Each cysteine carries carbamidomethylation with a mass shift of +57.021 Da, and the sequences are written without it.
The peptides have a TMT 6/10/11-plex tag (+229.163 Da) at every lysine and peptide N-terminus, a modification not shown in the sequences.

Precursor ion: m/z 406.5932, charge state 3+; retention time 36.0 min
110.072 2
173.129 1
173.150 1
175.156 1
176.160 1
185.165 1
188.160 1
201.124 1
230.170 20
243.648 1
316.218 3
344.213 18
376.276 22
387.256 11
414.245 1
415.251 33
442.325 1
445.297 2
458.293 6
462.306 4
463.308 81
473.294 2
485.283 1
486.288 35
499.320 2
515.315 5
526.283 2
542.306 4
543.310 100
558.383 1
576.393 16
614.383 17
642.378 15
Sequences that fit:
#1 NAAGVISK, probability 99%
Modifications: only the fixed ones
Elemental formula: C48[13C]8H98N12[15N]2O15
Calculated monoisotopic mass: 1216.7545 Da
Precursor error: +2.7 ppm
Share of listed intensity explained: 94%
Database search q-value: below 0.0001
Neutral mass: 1216.758 Da
Peaks accounted for:
- 543.310: b4
- 463.308: y2
- 486.288: b3
- 415.251: b2
- 376.276: y1
- 230.170: cleaved tag
- 344.213: b1
- 614.383: a5
- 576.393: y3
- 642.378: b5
- 387.256: a2
- 458.293: a3
- 515.315: a4
- 316.218: a1
- 526.283: b4-NH3
- 445.297: y2-H2O
- 201.124: int IS
- 558.383: y3-H2O
- 173.129: int IS-CO

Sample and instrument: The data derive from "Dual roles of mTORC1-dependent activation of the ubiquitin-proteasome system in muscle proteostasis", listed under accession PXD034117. The specimen is from Mus musculus. The protein sample was treated with trypsin for digestion. Mass spectrometer: Q Exactive HF.